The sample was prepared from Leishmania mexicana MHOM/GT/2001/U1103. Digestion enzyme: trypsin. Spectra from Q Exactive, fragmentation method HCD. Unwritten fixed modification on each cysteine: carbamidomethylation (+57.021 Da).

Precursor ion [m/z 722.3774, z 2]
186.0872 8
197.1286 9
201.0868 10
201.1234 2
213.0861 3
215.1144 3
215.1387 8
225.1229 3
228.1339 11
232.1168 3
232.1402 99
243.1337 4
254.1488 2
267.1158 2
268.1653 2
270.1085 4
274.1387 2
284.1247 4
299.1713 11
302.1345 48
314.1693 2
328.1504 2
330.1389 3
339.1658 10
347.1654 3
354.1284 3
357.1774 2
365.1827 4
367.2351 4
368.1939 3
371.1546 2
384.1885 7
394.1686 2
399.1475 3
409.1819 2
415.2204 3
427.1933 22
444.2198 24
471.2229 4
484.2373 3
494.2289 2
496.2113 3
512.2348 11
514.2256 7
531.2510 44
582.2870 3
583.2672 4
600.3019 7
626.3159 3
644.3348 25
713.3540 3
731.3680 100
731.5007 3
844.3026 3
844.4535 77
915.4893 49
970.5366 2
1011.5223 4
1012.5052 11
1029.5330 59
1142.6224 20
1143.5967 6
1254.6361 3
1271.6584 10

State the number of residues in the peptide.
Peptide length = 14 residues.

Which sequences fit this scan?
1) TAELNALSLSPDGR (almost certain)

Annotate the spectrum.
internal NA at 186.0872 | internal AE at 201.0868 | internal LS at 201.1234 | internal PD at 213.0861 | y2-NH3 at 215.1144 | internal EL-CO at 215.1387 | internal EL-H2O at 225.1229 | internal LN at 228.1339 | y2 at 232.1402 | internal EL at 243.1337 | internal PDG at 270.1085 | a3 at 274.1387 | b3-H2O at 284.1247 | internal LNA at 299.1713 | b3 at 302.1345 | internal AEL at 314.1693 | y3-NH3 at 330.1389 | internal ELN-H2O at 339.1658 | y3 at 347.1654 | internal ELN at 357.1774 | b4 at 415.2204 | y4-NH3 at 427.1933 | y4 at 444.2198 | b5-NH3 at 512.2348 | y5-NH3 at 514.2256 | y5 at 531.2510 | b6-H2O at 582.2870 | b6-NH3 at 583.2672 | b6 at 600.3019 | y6 at 644.3348 | y7-H2O at 713.3540 | y7 at 731.3680 | y8 at 844.4535 | y9 at 915.4893 | y10-H2O at 1011.5223 | y10-NH3 at 1012.5052 | y10 at 1029.5330 | y11 at 1142.6224 | y12-NH3 at 1254.6361 | y12 at 1271.6584

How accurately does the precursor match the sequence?
m/z calculated: 722.3755. Resulting error: +2.6 ppm.